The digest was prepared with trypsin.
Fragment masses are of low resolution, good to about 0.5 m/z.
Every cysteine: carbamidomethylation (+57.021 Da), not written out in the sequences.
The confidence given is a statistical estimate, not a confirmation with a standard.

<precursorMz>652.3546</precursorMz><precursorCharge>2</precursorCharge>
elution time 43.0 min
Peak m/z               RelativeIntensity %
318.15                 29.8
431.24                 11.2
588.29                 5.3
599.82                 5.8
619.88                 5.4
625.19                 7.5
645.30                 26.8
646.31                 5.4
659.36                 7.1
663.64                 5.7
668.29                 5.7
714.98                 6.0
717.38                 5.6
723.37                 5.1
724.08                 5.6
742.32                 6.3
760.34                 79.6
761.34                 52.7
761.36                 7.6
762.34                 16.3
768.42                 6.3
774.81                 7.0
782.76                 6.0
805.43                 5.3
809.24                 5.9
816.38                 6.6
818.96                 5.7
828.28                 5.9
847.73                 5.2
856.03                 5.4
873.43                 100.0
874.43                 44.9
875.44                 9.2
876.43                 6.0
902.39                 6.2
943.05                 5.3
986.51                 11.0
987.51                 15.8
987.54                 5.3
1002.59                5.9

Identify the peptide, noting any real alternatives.
GLFIIDGEGNIR
Match probability: 99%

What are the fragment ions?
873.43: y8, 760.34: y7, 874.43: y8 M+1, 318.15: b3, 645.30: y6, 431.24: b4, 986.51: y9, 659.36: b6, 742.32: y7-H2O, 902.39: b9, 646.31: y6 M+1, 588.29: y5

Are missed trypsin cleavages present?
There are none.

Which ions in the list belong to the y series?
y5, y6, y7, y8 and y9.

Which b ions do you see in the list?
b3, b4, b6 and b9.

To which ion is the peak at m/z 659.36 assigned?
The peak at m/z 659.36 belongs to b6, i.e. the first 6 residues (GLFIID), charge 1+.